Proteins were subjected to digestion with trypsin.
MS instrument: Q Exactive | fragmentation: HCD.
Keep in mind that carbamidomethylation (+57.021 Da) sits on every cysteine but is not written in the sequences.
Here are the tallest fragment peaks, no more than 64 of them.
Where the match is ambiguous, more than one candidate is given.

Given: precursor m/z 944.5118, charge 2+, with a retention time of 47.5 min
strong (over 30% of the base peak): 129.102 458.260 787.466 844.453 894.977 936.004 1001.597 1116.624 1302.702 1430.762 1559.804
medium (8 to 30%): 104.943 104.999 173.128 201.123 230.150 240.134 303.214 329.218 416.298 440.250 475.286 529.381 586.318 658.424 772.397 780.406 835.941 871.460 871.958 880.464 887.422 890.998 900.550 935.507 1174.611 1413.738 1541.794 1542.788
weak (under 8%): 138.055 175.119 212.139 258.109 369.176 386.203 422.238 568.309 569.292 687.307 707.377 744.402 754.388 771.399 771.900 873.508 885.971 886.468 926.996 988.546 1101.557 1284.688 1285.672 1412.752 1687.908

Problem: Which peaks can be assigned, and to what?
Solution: 303.214 [y2 +RK] | 416.298 [y3 +I] | 529.381 [y4 +L] | 658.424 [y5 +E] | 787.466 [y6 +E] | 900.550 [y7 +I] | 1001.597 [y8 +T] | 1116.624 [y9 +D] | 1302.702 [y10 +W] | 1430.762 [y11 +Q] | 1559.804 [y12 +E] | 780.406 [y12²⁺] | 1687.908 [y13 +K] | 844.453 [y13²⁺] | 894.977 [y14²⁺ +T] | 201.123 [b2 +VT] | 329.218 [b3 +K] | 458.260 [b4 +E] | 586.318 [b5 +Q] | 772.397 [b6 +W] | 887.422 [b7 +D] | 1101.557 [b9 +TI] | 871.460 [b14²⁺] | 129.102 [y1-H2O] | 1284.688 [y10-H2O] | 1285.672 [y10-NH3] | 1412.752 [y11-H2O] | 1413.738 [y11-NH3] | 707.377 [y11-NH3²⁺] | 1541.794 [y12-H2O] | 1542.788 [y12-NH3] | 771.399 [y12-H2O²⁺] | 771.900 [y12-NH3²⁺] | 835.941 [y13-NH3²⁺] | 885.971 [y14-H2O²⁺] | 886.468 [y14-NH3²⁺] | 440.250 [b4-H2O] | 568.309 [b5-H2O] | 569.292 [b5-NH3] | 754.388 [b6-H2O] | 173.128 [a2] | 744.402 [a6] | 935.507 [parent-H2O²⁺] | 936.004 [parent-NH3²⁺] | 212.139 [internal-TK-H2O] | 230.150 [internal-TK] | 258.109 [internal-EQ] | 386.203 [internal-KEQ] | 871.958 [b14²⁺+i]

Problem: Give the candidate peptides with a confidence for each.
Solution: VTKEQWDTIEELIRK - almost certain, 99%

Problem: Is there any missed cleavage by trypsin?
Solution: Count: 2. Location: after K3 and R14.

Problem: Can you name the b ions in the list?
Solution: b2, b3, b4, b5, b6, b7, b9 and b14.

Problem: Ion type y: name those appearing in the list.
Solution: y2, y3, y4, y5, y6, y7, y8, y9, y10, y11, y12, y13 and y14.